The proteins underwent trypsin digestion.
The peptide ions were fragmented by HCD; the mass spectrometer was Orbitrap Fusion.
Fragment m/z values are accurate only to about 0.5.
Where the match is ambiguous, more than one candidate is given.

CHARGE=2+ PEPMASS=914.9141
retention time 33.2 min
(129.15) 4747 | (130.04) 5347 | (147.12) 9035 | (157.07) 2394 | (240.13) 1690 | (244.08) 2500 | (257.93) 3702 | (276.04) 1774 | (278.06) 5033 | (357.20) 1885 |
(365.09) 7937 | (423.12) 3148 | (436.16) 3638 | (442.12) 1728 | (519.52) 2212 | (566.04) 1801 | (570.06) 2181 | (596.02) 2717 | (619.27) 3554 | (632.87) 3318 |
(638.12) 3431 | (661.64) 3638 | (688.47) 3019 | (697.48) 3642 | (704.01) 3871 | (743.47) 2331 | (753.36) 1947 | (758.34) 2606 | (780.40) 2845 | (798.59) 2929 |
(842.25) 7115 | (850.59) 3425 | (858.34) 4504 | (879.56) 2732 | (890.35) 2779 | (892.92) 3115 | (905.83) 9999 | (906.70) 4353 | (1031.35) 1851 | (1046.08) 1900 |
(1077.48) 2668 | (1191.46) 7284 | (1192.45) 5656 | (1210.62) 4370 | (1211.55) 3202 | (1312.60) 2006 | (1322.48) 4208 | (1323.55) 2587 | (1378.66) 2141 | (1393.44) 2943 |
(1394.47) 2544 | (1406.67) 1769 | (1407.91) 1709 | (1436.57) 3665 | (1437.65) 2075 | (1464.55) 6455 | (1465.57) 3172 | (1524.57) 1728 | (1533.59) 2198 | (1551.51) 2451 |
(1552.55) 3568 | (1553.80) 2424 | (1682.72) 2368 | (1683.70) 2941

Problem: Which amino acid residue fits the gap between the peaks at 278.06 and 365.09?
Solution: Here the gap is 87.03, a match for serine (S) with its residue mass of 87.03.

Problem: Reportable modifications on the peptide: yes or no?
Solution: Negative.

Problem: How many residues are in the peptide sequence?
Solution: A total of 16 residues.

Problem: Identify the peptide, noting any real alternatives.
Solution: LAEQAERYDDMAASMK
P(correct): 99%
Also possible: none

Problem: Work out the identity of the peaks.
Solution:
prec-H2O(2+): 905.83
y1: 147.12
y3: 365.09
b10: 1191.46
b13: 1464.55
b10 M+1: 1192.45
y1-NH3: 130.04
y2: 278.06
y15(2+): 858.34
b11: 1322.48
b12(2+): 697.48
y4: 436.16
y6: 638.12
b13 M+1: 1465.57
b12: 1393.44
b15 M+1: 1683.70
b7-H2O: 780.40
y13(2+): 758.34
b11 M+1: 1323.55
b12 M+1: 1394.47
b14: 1551.51
a2: 157.07
b15: 1682.72
b14-H2O: 1533.59
y7: 753.36
y9: 1031.35
b4: 442.12